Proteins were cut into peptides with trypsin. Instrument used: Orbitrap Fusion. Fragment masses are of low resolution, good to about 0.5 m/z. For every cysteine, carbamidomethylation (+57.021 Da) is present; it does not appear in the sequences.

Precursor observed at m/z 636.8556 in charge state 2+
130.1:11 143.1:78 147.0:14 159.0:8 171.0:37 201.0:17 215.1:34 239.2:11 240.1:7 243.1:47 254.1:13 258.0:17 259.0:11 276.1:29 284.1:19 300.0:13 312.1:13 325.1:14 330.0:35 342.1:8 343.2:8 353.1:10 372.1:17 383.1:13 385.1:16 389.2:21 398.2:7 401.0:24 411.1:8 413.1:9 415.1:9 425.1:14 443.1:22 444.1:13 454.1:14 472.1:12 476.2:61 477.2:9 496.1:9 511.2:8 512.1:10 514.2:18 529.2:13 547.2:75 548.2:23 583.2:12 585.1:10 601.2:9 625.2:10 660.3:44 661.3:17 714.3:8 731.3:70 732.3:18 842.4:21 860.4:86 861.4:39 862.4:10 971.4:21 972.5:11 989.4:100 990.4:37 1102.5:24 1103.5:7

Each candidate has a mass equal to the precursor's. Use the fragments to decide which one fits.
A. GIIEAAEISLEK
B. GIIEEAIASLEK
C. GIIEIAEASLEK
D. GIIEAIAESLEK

Option B: GIIEEAIASLEK. Matches (b and y ions) = 10 for A, 13 for B, 11 for C and 10 for D.

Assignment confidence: secure, 99%
What each peak is: 143.1 [a2]; 147.0 [y1]; 171.0 [b2]; 258.0 [y2-H2O]; 276.1 [y2]; 284.1 [b3]; 385.1 [a4]; 389.2 [y3]; 413.1 [b4]; 476.2 [y4]; 477.2 [y4 isotope]; 514.2 [a5]; 529.2 [y5-H2O]; 547.2 [y5]; 548.2 [y5 isotope]; 660.3 [y6]; 661.3 [y6 isotope]; 714.3 [y7-NH3]; 731.3 [y7]; 732.3 [y7 isotope]; 842.4 [y8-H2O]; 860.4 [y8]; 861.4 [y8 isotope]; 971.4 [y9-H2O]; 972.5 [y9-H2O isotope]; 989.4 [y9]; 990.4 [y9 isotope]; 1102.5 [y10]; 1103.5 [y10 isotope]